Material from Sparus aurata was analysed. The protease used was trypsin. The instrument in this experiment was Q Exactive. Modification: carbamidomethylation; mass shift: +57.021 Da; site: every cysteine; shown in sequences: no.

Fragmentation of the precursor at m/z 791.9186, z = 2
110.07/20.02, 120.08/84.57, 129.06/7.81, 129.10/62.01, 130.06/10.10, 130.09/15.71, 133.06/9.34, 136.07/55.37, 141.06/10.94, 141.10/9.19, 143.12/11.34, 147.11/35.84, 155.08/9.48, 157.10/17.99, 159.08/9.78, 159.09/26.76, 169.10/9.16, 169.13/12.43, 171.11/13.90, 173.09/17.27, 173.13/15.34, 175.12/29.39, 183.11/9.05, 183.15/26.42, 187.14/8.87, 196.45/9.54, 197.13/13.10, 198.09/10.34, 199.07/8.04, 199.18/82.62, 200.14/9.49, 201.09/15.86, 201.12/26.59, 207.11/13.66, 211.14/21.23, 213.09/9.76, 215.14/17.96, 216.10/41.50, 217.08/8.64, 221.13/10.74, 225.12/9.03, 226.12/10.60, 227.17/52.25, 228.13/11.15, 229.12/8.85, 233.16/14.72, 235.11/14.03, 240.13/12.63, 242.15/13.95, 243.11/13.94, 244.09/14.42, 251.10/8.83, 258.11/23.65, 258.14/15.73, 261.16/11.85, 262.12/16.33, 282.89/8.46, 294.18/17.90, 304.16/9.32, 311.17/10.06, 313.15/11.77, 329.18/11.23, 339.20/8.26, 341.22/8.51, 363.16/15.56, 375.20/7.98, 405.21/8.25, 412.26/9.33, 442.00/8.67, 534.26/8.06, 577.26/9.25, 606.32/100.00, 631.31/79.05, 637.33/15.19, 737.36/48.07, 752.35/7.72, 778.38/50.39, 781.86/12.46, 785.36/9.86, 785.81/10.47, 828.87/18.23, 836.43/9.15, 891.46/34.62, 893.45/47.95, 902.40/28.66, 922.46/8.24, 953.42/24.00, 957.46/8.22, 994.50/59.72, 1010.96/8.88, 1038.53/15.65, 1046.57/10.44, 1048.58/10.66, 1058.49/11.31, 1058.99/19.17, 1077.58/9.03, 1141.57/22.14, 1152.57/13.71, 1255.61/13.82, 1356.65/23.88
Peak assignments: 147.11 [y1 +K] | 294.18 [y2 +F] | 606.32 [y5 +PSQ] | 737.36 [y6 +M] | 836.43 [y7 +V] | 893.45 [y8 +G] | 994.50 [y9 +T] | 1141.57 [y10 +F] | 1255.61 [y11 +N] | 1356.65 [y12 +T] | 227.17 [b2 +IL] | 129.10 [y1-H2O] | 130.09 [y1-NH3] | 405.21 [y3-NH3] | 199.18 [a2] | 240.13 [int. TGV-H2O] | 258.14 [int. TGV] | 311.17 [int. LTN-H2O] | 313.15 [int. PSQ] | 329.18 [int. LTN] | 363.16 [int. TNF] | 120.08 [immonium F]
Plausible peptides:
1. ILTNFTGVMPSQFK, confident, 99%
Modified residues: none; Molecular formula: C73H115N17O20S; Precursor mass error: +0.1 ppm; Intensity explained: 39%; Source protein: CCR4-NOT transcription complex subunit 1 (CNOT1, A0A671VCP4); Protein positions: 2145-2158; Observed mass: 1581.823 Da; Residues the ladder does not order: P10-Q12